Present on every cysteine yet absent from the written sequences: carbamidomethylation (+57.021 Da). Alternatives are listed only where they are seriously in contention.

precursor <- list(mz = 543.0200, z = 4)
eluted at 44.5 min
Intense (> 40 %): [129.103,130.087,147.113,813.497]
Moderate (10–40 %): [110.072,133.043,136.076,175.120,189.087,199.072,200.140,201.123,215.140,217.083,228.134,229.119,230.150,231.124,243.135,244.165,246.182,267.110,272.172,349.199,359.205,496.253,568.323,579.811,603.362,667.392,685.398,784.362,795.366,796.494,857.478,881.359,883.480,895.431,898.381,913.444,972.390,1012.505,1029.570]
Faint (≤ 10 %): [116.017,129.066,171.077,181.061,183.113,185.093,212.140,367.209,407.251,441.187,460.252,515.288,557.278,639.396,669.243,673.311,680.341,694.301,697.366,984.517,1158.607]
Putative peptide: TKHECQNLESEPIRNSVK [90%]
Mods: only the fixed ones; Elemental formula: C89H149N29O32S; Theoretical neutral mass: 2168.0644 Da; Measured neutral mass: 2168.051 Da; Stretches of unproven order: T1-K2, C5-N7, S10-E11, P12-I13, R14-S16
Labelled peaks:
y1 147.113
y2 246.182
y5 603.362
y7 813.497
y7++ 407.251
y9 1029.570
y9++ 515.288
y10 1158.607
y10++ 579.811
b2 230.150
b3 367.209
b4 496.253
b7 898.381
y1-H2O 129.103
y1-NH3 130.087
b2-H2O 212.140
b3-H2O 349.199
b7-NH3 881.359
b7-NH3++ 441.187
internal PIRNS 568.323
internal PIRNSV 667.392
immonium H 110.072
immonium C(cam) 133.043

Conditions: The biological material was derived from Homo sapiens. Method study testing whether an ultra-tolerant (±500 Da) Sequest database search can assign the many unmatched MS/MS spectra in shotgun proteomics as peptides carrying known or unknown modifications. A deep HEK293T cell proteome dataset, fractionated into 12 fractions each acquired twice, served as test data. The sample: strain: HEK293T; material: cells; method: Q Exactive, data-dependent MS/MS. Protein cleavage by trypsin. Fragmentation = HCD.